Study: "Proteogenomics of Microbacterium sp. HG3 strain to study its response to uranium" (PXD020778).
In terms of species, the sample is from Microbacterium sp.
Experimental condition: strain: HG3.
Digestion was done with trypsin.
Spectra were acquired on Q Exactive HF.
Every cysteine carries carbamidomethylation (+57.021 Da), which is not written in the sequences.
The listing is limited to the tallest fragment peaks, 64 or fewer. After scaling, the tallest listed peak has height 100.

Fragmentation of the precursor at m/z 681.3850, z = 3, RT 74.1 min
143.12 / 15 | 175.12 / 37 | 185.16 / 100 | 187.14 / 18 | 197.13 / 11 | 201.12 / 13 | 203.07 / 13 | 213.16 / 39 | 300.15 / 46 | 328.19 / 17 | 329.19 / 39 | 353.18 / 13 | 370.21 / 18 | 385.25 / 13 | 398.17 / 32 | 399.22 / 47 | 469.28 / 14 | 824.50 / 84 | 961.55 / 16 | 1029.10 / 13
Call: VIDALVAQAEAHPTAILPGR, very likely
Monoisotopic mass: 2041.1320 Da; Mass error: +0.6 ppm; Intensity explained: 74%; Cleavages seen: 7 of 19; Measured neutral mass: 2041.133 Da; Residues whose order the peaks leave open: V1-I2, L5-A11, P13-L17, P18-G19
Interpreted peaks: y1 at 175.12, a2 at 185.16, b2 at 213.16, IDA internal at 300.15, b3 at 328.19, y3 at 329.19, VAQA internal at 370.21, b4 at 399.22, y8 at 824.50, y9 at 961.55